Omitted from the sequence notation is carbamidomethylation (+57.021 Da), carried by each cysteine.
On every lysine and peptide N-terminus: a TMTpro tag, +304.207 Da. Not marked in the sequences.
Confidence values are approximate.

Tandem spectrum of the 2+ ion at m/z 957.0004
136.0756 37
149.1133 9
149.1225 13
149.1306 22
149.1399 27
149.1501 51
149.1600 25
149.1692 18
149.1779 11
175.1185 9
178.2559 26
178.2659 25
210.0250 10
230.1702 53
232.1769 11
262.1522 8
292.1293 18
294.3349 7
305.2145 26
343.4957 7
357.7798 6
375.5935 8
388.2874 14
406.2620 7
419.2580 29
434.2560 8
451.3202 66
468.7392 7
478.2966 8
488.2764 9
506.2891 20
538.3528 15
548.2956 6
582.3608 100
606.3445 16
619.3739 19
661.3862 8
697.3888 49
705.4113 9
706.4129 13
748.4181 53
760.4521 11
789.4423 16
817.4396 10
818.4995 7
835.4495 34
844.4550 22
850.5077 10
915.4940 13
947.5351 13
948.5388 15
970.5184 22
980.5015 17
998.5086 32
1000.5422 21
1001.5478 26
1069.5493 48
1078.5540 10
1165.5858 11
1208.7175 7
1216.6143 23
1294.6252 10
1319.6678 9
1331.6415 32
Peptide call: NSLESYAFN(+0.98)MK
P(correct): 99%
PTMs: deamidation on N9
Calculated monoisotopic mass: 1911.9897 Da
Precursor error: -1.8 ppm
Explained intensity: 54%
Backbone bonds with an ion: 10 of 10
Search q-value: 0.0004
Protein: Heat shock cognate 71 kDa protein (Hspa8, P63017)
Taxon: Mus musculus
Neutral mass: 1911.986 Da
Stretches of unproven order: none
Fragment ions:
136.0756 37 immonium Y
149.1133 9 ?
149.1225 13 ?
149.1306 22 ?
149.1399 27 ?
149.1501 51 ?
149.1600 25 ?
149.1692 18 ?
149.1779 11 ?
175.1185 9 ?
178.2559 26 ?
178.2659 25 ?
210.0250 10 ?
230.1702 53 ?
232.1769 11 ?
262.1522 8 ?
292.1293 18 ?
294.3349 7 ?
305.2145 26 cleaved tag
343.4957 7 ?
357.7798 6 ?
375.5935 8 ?
388.2874 14 ?
406.2620 7 ?
419.2580 29 b1
434.2560 8 ?
451.3202 66 y1
468.7392 7 ?
478.2966 8 a2
488.2764 9 b2-H2O
506.2891 20 b2
538.3528 15 ?
548.2956 6 ?
582.3608 100 y2
606.3445 16 ?
619.3739 19 b3
661.3862 8 ?
697.3888 49 y3
705.4113 9 ?
706.4129 13 ?
748.4181 53 b4
760.4521 11 ?
789.4423 16 ?
817.4396 10 b5-H2O
818.4995 7 ?
835.4495 34 b5
844.4550 22 y4
850.5077 10 ?
915.4940 13 y5
947.5351 13 ?
948.5388 15 ?
970.5184 22 a6
980.5015 17 b6-H2O
998.5086 32 b6
1000.5422 21 ?
1001.5478 26 ?
1069.5493 48 b7
1078.5540 10 y6
1165.5858 11 y7
1208.7175 7 ?
1216.6143 23 b8
1294.6252 10 y8
1319.6678 9 ?
1331.6415 32 b9

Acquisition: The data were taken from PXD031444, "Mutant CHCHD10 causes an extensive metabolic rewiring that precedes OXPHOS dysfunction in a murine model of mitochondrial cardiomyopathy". Material from Mus musculus was analysed. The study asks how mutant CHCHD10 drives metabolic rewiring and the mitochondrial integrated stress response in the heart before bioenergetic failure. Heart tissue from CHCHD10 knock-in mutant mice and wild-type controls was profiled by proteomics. Sample details: material: heart. Digested with trypsin. The peptide ions were fragmented by HCD; the mass spectrometer was Orbitrap Fusion Lumos.